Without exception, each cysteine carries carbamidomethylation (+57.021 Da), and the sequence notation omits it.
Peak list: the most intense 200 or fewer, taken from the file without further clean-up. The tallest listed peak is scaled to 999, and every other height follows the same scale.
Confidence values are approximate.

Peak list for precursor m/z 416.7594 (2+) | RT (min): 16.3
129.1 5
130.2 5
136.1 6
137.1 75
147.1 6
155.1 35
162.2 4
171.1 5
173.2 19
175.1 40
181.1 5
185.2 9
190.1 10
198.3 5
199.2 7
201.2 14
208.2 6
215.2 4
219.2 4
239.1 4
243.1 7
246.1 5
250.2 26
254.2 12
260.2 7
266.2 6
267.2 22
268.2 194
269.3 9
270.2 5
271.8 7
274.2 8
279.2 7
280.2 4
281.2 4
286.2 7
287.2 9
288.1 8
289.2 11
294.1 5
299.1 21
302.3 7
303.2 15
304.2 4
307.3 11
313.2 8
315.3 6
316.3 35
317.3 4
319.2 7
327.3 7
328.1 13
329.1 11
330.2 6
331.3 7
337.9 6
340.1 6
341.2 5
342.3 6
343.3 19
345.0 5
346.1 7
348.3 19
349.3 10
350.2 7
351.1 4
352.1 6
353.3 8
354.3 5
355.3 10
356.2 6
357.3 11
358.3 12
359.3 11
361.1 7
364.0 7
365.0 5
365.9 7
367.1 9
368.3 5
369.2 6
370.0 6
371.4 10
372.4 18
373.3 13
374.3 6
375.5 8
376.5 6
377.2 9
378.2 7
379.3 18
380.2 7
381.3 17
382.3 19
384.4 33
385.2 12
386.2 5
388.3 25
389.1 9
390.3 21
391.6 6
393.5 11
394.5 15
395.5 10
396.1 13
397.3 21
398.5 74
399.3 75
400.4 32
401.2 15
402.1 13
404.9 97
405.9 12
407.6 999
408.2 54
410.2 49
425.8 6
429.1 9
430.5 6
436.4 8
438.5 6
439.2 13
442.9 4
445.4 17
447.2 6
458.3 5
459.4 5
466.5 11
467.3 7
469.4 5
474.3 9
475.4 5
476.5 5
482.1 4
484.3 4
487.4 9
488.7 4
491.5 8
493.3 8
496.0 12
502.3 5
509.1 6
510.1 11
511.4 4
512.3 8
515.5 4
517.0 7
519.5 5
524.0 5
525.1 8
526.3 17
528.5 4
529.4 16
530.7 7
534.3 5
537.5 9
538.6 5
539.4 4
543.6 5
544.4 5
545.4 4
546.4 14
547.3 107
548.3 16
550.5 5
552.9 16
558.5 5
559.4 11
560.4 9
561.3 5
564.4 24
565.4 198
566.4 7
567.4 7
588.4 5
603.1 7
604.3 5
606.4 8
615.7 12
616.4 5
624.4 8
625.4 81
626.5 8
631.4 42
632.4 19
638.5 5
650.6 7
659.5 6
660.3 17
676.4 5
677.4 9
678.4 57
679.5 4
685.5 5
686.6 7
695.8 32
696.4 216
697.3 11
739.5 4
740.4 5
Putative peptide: K[+8.0142]AVEEIK[+8.0142] (confidence 99%)
Precursor mass error: +0.7 ppm | Share of listed intensity explained: 49% | Backbone bonds with an ion: 5 of 6 | Protein: Large ribosomal subunit protein uL1 (rplA, A6QEJ0) | Organism: Staphylococcus aureus | Order not fixed by the main ion series: V3-E4
Explained peaks: 407.6: prec-H2O++, 696.4: y6, 565.4: b5, 268.2: y2, 547.3: b5-H2O, 625.4: y5, 137.1: y1-H2O, 155.1: y1, 250.2: y2-H2O, 397.3: y3, 548.3: b5-H2O iso1, 697.3: y6 iso1, 626.5: y5 iso1, 566.4: b5 iso1

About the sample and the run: Sample source (organism): Staphylococcus aureus subsp. aureus str. Newman. enzyme=trypsin. Fragmentation was carried out by CID. MS2 resolution: low (0.5 m/z tolerance).